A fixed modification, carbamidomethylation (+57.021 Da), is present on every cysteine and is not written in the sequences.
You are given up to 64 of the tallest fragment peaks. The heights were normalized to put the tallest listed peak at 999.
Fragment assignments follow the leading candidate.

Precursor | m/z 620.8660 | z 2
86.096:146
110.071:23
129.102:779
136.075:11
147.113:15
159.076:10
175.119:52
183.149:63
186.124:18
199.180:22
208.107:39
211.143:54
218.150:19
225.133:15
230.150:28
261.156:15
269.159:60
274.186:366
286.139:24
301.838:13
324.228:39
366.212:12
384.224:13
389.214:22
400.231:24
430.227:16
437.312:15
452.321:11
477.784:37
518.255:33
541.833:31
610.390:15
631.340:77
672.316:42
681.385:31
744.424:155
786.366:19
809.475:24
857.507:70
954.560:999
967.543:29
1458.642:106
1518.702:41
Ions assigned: 86.096 immonium L/I; 159.076 b2; 175.119 y1; 183.149 PI-CO internal; 211.143 PI internal; 230.150 TK internal; 269.159 b3-H2O; 274.186 y2; 324.228 PIL internal; 366.212 b4-H2O; 384.224 b4; 389.214 y3; 437.312 PILI internal; 452.321 KPIL internal; 477.784 y8 2+; 518.255 y4; 541.833 y9 2+; 610.390 b6; 631.340 y5; 681.385 PILIED internal; 744.424 y6; 857.507 y7; 954.560 y8; 967.543 b9
Assignment: GTKPILIEDVR
Posterior probability: 99%
Other possibilities: nothing close
PTMs: none
Monoisotopic mass: 1239.7187 Da
Mass error: -1.0 ppm
Matched intensity: 65%
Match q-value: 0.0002
Source protein: Uncharacterized protein (SMACR_12071, A0A8S8ZY69)
Position in protein: 1240-1250
Organism: Sordaria macrospora
Measured neutral mass: 1239.717 Da
Cleavage: one end was not made by the enzyme

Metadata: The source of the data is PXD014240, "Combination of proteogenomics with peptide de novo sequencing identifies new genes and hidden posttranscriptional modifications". Source species: Sordaria macrospora. Recorded for this sample: strain: R19027 (wild type); genotype: wild type; genome: PRJNA391581; material: mycelium; time: 7 days; medium: BMM liquid medium; method: trypsin digestion, pH 8. Digestion enzyme: trypsin.